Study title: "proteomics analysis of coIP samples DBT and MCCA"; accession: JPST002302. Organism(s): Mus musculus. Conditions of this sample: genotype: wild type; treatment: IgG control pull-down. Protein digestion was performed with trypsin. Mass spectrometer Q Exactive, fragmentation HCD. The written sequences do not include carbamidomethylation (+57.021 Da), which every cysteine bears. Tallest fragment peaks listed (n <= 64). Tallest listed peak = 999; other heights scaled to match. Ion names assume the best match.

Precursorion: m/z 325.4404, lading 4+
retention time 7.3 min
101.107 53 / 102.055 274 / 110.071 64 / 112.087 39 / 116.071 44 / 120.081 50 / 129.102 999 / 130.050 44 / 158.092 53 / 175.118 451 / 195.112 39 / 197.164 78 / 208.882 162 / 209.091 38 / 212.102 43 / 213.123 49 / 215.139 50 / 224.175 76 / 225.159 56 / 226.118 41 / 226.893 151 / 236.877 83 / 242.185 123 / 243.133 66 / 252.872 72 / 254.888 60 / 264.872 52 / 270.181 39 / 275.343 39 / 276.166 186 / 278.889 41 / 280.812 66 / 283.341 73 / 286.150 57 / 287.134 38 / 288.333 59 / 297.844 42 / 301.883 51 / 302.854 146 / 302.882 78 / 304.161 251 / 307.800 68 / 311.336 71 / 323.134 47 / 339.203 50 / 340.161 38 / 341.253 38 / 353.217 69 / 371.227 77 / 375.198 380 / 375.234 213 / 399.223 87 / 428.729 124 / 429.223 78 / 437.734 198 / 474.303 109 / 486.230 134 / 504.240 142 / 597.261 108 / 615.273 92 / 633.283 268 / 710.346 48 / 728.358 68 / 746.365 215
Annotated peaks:
- a(1)+, 101.107
- immonium E, 102.055
- immonium R-NH3, 112.087
- y(1)-NH3+, 158.092
- y(1)+, 175.118
- b(2)-H2O+, 224.175
- b(2)-NH3+, 225.159
- b(2)+, 242.185
- y(2)+, 276.166
- b(3)-H2O+, 353.217
- b(3)+, 371.227
- y(3)+, 375.234
- y(4)+, 474.303
Suggested sequence: KLEPNDKVVTR
Chance of being right: 99%
Alternative assignments: none in contention
Chemical formula: C56H99N17O18; Calculated monoisotopic mass: 1297.7354 Da; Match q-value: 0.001; Protein match: Titin (Ttn, A2ASS6); Protein's organism: Mus musculus; Stretches of unproven order: K1-L2, P4-K7